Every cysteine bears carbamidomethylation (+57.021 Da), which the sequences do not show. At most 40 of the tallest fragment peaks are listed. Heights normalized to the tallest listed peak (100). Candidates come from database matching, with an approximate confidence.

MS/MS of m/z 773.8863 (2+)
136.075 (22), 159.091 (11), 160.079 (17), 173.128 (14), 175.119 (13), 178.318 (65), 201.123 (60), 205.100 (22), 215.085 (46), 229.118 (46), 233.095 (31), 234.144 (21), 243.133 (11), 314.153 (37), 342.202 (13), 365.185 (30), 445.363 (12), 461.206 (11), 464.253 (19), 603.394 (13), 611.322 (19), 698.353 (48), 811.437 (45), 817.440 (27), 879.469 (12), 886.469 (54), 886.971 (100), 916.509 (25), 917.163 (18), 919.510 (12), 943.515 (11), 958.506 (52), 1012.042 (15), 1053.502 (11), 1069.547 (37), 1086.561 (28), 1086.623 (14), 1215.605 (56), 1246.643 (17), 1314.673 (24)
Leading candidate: MTVEQFISFVMSK 0.50 / MTVEQFLSFVMSK 0.50
The sequence fits with Ile and with Leu.
Peak annotations under the best match:
173.128	internal TV-CO
201.123	internal TV
205.100	a2
215.085	b2-H2O
229.118	internal VE
233.095	b2
234.144	y2
314.153	b3-H2O
365.185	y3
461.206	b4
464.253	y4
611.322	y5
698.353	y6
811.437	y7
958.506	y8
1086.561	y9
1215.605	y10
1314.673	y11

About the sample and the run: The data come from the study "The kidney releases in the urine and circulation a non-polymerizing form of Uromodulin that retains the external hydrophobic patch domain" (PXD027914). Digestion was done with trypsin. MS/MS fragmentation: HCD.